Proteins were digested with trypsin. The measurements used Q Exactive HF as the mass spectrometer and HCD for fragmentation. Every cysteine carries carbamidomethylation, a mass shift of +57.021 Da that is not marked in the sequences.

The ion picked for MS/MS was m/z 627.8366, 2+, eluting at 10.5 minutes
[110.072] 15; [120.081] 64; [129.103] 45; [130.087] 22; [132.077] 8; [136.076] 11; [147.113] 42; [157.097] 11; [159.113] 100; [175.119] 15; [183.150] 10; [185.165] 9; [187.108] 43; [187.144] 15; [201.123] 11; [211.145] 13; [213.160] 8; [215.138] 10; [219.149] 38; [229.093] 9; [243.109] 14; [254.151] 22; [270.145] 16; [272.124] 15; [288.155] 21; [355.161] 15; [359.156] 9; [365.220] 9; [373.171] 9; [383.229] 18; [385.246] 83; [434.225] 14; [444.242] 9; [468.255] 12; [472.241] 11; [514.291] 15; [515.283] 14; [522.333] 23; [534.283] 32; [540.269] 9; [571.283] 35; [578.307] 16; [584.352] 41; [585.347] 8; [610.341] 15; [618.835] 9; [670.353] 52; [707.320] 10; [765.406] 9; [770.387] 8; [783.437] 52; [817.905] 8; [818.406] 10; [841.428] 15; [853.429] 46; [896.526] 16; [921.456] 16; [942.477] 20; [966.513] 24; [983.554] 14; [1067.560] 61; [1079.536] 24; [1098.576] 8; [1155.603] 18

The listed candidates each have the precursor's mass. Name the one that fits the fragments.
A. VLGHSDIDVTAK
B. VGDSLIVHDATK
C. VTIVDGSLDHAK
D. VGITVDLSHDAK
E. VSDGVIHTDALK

The answer is B. b and y ions matched: 4 for A, 14 for B, 5 for C, 6 for D and 6 for E.

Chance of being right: 99%
Peak assignments: Imm-H = 110.072, a2 = 129.103, y1-NH3 = 130.087, y1 = 147.113, b2 = 157.097, b3 = 272.124, b4 = 359.156, internal-GDSL = 373.171, y4 = 434.225, b5 = 472.241, y5 = 571.283, y11++ = 578.307, precursor-H2O++ = 618.835, y6 = 670.353, y7 = 783.437, y8 = 896.526, y9 = 983.554, y10 = 1098.576, y11 = 1155.603